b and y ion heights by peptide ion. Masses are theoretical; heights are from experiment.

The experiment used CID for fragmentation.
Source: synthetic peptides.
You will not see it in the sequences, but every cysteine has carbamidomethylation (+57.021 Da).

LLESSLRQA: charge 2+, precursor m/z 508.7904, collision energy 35
- m/z 218.114 y 8 ion y2
- m/z 227.175 y 45 ion b2
- m/z 356.218 y 16 ion b3
- m/z 374.215 y 22 ion y3
- m/z 395.706 y 8 ion y7++
- m/z 400.237 y 3 ion b7++
- m/z 443.250 y 10 ion b4
- m/z 452.248 y 6 ion y8++
- m/z 464.267 y 61 ion b8++
- m/z 487.299 y 26 ion y4
- m/z 530.282 y 7 ion b5
- m/z 574.331 y 19 ion y5
- m/z 643.366 y 7 ion b6
- m/z 661.363 y 51 ion y6
- m/z 790.405 y 100 ion y7
- m/z 799.467 y 27 ion b7
- m/z 903.489 y 4 ion y8
- m/z 927.526 y 1 ion b8

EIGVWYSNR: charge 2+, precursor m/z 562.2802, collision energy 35
- m/z 243.134 y 3 ion b2
- m/z 289.162 y 2 ion y2
- m/z 300.155 y 2 ion b3
- m/z 363.172 y 3 ion y5++
- m/z 376.194 y 22 ion y3
- m/z 399.224 y 8 ion b4
- m/z 412.706 y 3 ion y6++
- m/z 441.217 y 3 ion y7++
- m/z 497.759 y 2 ion y8++
- m/z 539.257 y 49 ion y4
- m/z 585.303 y 5 ion b5
- m/z 725.337 y 100 ion y5
- m/z 748.366 y 3 ion b6
- m/z 824.405 y 2 ion y6
- m/z 881.426 y 19 ion y7

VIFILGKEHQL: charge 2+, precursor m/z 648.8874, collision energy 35
- m/z 213.160 y 10 ion b2
- m/z 260.160 y 8 ion y2
- m/z 360.228 y 39 ion b3
- m/z 397.219 y 14 ion y3
- m/z 412.735 y 5 ion y7++
- m/z 469.277 y 9 ion y8++
- m/z 473.312 y 39 ion b4
- m/z 519.311 y 14 ion b9++
- m/z 526.262 y 14 ion y4
- m/z 542.811 y 96 ion y9++
- m/z 583.340 y 92 ion b10++
- m/z 586.396 y 21 ion b5
- m/z 599.353 y 11 ion y10++
- m/z 654.357 y 5 ion y5
- m/z 711.378 y 100 ion y6
- m/z 771.513 y 3 ion b7
- m/z 824.462 y 63 ion y7
- m/z 900.555 y 11 ion b8
- m/z 937.547 y 19 ion y8
- m/z 1037.614 y 28 ion b9
- m/z 1084.615 y 20 ion y9

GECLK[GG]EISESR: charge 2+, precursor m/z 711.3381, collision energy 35
- m/z 262.151 y 29 ion y2
- m/z 347.102 y 16 ion b3
- m/z 391.194 y 17 ion y3
- m/z 460.186 y 9 ion b4
- m/z 478.226 y 75 ion y4
- m/z 481.749 y 2 ion y7++
- m/z 516.245 y 9 ion b8++
- m/z 538.291 y 5 ion y8++
- m/z 580.766 y 1 ion b9++
- m/z 591.310 y 29 ion y5
- m/z 618.306 y 54 ion y9++
- m/z 682.827 y 15 ion y10++
- m/z 702.324 y 100 ion b5
- m/z 720.352 y 49 ion y6
- m/z 831.367 y 14 ion b6
- m/z 944.451 y 48 ion b7
- m/z 962.490 y 38 ion y7
- m/z 1031.483 y 13 ion b8
- m/z 1075.574 y 13 ion y8
- m/z 1160.525 y 18 ion b9
- m/z 1235.605 y 3 ion y9
- m/z 1247.557 y 6 ion b10